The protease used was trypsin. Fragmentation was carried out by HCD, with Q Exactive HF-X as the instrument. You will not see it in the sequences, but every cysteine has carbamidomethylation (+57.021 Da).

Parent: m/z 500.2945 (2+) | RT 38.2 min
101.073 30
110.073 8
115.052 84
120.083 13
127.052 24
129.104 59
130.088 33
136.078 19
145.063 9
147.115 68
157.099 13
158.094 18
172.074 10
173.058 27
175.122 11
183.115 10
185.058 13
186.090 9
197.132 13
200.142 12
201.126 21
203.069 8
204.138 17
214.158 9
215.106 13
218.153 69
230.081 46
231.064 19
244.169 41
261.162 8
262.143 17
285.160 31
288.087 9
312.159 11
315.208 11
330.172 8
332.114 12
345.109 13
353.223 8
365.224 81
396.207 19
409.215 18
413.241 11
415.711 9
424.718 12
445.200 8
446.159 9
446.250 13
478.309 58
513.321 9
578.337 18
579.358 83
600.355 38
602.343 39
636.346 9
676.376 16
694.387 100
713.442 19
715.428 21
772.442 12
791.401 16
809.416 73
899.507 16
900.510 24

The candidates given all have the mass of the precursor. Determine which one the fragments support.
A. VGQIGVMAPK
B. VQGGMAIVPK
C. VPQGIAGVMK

A; VGQIGVMAPK.

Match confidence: confident
Labelled peaks:
147.115,y1
244.169,y2
315.208,y3
446.250,y4
602.343,y6
715.428,y7
900.510,y9
157.099,b2
285.160,b3
130.088,y1-NH3
129.104,a2
101.073,imm(Q)